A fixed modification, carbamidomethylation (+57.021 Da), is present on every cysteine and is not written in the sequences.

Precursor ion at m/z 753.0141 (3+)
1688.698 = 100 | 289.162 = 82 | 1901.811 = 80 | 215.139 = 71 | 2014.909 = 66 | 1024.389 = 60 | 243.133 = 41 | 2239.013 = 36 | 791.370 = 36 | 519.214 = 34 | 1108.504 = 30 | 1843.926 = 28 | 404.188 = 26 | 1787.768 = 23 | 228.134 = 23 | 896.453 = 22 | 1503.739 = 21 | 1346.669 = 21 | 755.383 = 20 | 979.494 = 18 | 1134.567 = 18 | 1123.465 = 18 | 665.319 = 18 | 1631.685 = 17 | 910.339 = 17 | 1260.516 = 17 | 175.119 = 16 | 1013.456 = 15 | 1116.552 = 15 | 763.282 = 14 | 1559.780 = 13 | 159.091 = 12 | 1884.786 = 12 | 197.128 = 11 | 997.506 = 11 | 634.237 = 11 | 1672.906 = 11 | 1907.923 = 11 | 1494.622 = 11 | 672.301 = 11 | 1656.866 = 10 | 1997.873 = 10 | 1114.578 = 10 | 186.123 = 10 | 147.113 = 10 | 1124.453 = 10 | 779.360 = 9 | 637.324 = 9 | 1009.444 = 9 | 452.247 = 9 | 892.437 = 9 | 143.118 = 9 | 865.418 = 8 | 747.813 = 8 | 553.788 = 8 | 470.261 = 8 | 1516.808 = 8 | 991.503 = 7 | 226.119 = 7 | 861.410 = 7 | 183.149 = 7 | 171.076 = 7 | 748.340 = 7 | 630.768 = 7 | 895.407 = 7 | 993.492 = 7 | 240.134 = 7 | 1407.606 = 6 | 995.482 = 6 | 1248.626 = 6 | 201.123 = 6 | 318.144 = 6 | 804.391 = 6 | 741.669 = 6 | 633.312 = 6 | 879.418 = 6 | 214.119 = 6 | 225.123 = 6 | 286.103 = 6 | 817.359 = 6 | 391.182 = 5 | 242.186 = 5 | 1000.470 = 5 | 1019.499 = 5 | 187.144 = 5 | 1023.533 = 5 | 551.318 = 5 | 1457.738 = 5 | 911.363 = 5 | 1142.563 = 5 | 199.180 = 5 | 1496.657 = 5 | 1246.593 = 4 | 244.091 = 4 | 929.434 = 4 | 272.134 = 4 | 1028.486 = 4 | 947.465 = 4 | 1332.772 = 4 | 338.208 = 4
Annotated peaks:
175.119,y1+
289.162,y2+
404.188,y3+
519.214,y4+
634.237,y5+
763.282,y6+
1024.389,y8+
1123.465,y9+
1260.516,y10+
630.768,y10++
1494.622,y12+
747.813,y12++
1631.685,y13+
1688.698,y14+
1787.768,y15+
1901.811,y16+
2014.909,y17+
672.301,y17+++
243.133,b2+
470.261,b4+
997.506,b9+
1134.567,b10+
272.134,y2-NH3+
1884.786,y16-NH3+
1997.873,y17-NH3+
225.123,b2-H2O+
338.208,b3-H2O+
452.247,b4-H2O+
551.318,b5-H2O+
979.494,b9-H2O+
1116.552,b10-H2O+
215.139,a2+
186.123,internal NV-CO
214.119,internal NV
228.134,internal IN
Best hit: EIINVGHSFHVNFEDN[Deamidated]DNR - confident
Mods: deamidation on N16 | Formula: C97H141N29O34 | Monoisotopic mass: 2256.0196 Da | Mass error: +0.4 ppm | Explained intensity: 58% | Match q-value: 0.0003 | Organism: Homo sapiens

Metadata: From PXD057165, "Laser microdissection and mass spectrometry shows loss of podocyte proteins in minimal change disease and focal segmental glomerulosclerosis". The sample originates from Homo sapiens. Conditions of this sample: material: kidney glomeruli (laser-microdissected, FFPE biopsy); clinical group: membranous nephropathy. The enzyme used for digestion was trypsin. Data acquired on Q Exactive.